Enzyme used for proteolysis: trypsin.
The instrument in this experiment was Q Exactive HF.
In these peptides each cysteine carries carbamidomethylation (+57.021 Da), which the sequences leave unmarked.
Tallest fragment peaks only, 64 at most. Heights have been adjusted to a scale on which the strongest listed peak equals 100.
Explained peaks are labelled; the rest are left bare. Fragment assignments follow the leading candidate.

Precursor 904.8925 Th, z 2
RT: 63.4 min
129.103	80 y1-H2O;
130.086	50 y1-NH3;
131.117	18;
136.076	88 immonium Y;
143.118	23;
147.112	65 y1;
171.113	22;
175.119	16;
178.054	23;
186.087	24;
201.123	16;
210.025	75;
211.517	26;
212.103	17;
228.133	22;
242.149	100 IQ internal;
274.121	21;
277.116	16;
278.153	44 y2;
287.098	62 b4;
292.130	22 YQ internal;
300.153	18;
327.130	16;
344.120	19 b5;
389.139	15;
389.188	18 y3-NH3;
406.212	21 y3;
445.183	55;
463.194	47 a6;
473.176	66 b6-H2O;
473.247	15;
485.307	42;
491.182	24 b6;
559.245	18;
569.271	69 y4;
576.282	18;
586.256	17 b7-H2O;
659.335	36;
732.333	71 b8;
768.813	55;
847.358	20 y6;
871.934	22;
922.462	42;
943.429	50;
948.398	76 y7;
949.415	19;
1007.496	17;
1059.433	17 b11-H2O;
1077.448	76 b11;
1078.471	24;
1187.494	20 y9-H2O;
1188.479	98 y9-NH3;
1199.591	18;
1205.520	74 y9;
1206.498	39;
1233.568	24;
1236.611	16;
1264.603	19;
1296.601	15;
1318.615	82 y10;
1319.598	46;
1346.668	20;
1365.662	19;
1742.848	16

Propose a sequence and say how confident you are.
GGGDGFIQETDYYQMK
Conf.: 99%

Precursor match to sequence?
Using the theoretical m/z of 904.8934, one obtains an error of -1.0 ppm.